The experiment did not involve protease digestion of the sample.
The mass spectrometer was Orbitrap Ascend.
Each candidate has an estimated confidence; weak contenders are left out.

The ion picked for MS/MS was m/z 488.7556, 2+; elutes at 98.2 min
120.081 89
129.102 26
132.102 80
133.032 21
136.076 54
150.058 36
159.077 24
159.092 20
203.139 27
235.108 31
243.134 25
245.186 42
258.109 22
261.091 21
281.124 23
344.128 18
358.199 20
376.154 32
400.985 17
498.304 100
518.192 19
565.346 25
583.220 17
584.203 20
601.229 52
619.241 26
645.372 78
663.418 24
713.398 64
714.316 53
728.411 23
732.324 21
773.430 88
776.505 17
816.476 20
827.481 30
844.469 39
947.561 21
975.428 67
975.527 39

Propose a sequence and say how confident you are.
QEMETILL, probability 0.98

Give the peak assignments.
{"y1": 132.102, "y2": 245.186, "b2": 258.109, "b4": 518.192, "b5": 619.241, "b6": 732.324, "b5-H2O": 601.229, "b6-H2O": 714.316}

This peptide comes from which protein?
Progesterone-induced-blocking factor 1 (PIBF1, Q8WXW3), residues 126 to 133.